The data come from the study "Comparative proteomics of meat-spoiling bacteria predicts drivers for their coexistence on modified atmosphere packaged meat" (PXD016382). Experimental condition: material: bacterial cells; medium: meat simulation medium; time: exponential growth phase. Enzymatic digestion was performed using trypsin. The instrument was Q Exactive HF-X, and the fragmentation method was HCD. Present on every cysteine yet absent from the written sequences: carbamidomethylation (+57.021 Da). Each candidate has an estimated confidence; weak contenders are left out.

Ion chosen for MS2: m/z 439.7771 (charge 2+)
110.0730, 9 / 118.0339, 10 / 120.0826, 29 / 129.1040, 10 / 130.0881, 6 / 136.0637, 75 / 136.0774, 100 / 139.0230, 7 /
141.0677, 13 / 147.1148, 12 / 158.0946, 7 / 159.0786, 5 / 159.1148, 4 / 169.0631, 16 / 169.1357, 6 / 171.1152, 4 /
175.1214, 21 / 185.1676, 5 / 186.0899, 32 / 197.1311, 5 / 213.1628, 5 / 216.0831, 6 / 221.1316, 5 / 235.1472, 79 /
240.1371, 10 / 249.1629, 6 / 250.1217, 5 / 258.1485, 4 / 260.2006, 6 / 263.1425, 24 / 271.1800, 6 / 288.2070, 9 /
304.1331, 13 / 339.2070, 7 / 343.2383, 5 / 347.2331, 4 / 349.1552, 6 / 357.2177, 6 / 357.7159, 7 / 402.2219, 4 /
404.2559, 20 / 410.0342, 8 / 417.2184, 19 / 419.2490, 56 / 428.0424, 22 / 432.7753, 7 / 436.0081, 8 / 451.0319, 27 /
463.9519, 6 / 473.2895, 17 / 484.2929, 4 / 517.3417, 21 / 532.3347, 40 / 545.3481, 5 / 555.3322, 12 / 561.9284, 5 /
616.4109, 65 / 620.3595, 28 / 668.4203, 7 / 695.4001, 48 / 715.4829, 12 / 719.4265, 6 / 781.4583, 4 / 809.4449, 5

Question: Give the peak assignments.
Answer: y1 +K at 147.1148; y2 +I at 260.2006; y3 +S at 347.2331; y4 +G at 404.2559; y5 +I at 517.3417; y6 +V at 616.4109; y7 +V at 715.4829; b2 +YV at 263.1425; y1-H2O at 129.1040; y1-NH3 at 130.0881; a2 at 235.1472; internal IGS-H2O at 240.1371; internal IGS at 258.1485; internal VIGS at 357.2177; imm Y at 136.0774

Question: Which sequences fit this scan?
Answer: YVVIGSIK 99%
Probable second peptide in the scan: ANYIMLR, charge 2, m/z 440.75; its peaks: y1 at 175.1214; b2 at 186.0899; y2 at 288.2070; b3 at 349.1552; y3 at 419.2490; y4 at 532.3347; y5 at 695.4001; y6 at 809.4449